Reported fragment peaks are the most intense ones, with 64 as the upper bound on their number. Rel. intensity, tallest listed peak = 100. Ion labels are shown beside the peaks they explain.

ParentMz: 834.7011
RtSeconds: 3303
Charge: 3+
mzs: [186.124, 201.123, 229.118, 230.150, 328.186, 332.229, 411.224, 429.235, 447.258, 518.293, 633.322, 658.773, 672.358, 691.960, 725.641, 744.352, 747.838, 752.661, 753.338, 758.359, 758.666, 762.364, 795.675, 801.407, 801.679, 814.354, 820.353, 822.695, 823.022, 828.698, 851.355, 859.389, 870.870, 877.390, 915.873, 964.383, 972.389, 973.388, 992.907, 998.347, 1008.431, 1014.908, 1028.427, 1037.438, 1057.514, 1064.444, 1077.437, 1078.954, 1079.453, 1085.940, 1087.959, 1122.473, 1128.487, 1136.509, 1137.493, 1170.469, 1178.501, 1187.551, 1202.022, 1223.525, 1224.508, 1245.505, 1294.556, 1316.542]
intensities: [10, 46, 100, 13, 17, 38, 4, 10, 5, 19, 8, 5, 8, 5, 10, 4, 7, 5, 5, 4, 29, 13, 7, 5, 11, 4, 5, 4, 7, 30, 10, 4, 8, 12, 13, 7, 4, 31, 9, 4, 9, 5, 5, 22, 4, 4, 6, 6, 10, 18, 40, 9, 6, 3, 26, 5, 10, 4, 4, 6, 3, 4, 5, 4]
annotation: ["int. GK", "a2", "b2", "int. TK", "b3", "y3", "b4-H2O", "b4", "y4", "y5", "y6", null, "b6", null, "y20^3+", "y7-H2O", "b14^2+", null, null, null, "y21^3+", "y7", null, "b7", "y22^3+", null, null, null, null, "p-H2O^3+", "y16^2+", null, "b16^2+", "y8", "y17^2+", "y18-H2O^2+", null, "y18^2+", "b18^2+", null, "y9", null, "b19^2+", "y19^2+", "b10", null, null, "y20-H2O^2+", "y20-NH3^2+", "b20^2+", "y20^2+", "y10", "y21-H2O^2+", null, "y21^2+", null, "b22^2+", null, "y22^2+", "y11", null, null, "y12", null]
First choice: VEVTKDEGQAEATNMDEDADGKK with a sodium ion in place of a proton (+21.982 Da) (unlocalised)
Chance of being right: 90%
Measured neutral mass: 2501.081 Da

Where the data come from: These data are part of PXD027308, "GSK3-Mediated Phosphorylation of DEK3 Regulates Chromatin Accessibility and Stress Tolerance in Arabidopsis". The sample was sourced from Arabidopsis thaliana. Conditions of this sample: material: seedling nuclei; time: 10 days old; genotype: DEK3 T313D-GFP (phospho-mimic); treatment: GFP immunoprecipitation; extract: anti-GFP pull-down of cross-linked nuclear extract. Proteins were subjected to digestion with trypsin. Mass spectrometer Q Exactive, fragmentation HCD.